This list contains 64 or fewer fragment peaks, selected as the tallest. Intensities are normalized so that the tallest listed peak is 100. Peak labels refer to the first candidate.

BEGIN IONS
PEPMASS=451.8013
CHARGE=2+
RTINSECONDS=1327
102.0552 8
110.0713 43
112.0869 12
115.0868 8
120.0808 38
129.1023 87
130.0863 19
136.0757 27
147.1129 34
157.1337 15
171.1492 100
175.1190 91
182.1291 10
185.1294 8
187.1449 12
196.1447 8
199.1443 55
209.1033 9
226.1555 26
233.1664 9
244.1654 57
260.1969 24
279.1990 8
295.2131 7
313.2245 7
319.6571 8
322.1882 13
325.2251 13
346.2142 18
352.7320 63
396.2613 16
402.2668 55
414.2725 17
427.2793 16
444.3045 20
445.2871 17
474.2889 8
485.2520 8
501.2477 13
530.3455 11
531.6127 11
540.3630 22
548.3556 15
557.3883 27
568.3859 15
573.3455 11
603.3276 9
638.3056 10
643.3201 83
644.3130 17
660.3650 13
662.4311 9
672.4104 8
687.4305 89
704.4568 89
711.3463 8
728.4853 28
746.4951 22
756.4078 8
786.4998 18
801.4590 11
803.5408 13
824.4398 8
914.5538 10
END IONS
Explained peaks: y_1+ +R = 175.1190 | y_3+ +IR = 444.3045 | y_4+ +I = 557.3883 | y_4++ = 279.1990 | y_5+ +F = 704.4568 | y_5++ = 352.7320 | y_6++ +V = 402.2668 | b_2+ +VV = 199.1443 | b_3+ +F = 346.2142 | b_6+ +IIR = 728.4853 | y_3-NH3+ = 427.2793 | y_4-NH3+ = 540.3630 | y_5-NH3+ = 687.4305 | y_6-NH3+ = 786.4998 | a_2+ = 171.1492 | internal FIIR = 530.3455 | imm(R-NH3) = 112.0869 | imm(F) = 120.0808
Sequence: VVFIIRR
Reliability: firm
Mods: none
Calculated mass: 901.5862 Da
Error: +2.1 ppm
Explained intensity: 48%
Cleavages seen: 5 of 6
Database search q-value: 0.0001
Organism: Akkermansia muciniphila
Neutral mass: 901.588 Da

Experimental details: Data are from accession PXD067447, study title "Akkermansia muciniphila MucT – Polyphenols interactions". Taxon: Akkermansia muciniphila ATCC BAA-835. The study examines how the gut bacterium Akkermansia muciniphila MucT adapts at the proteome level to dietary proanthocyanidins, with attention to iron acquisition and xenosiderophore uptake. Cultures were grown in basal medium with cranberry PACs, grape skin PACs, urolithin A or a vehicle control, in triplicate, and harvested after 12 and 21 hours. Sample details: strain: MucT (ATCC BAA-835); material: cells; medium: basal medium; treatment: vehicle control; time: 12 h. The proteins underwent trypsin digestion. Acquired on Orbitrap Exploris 480 with HCD.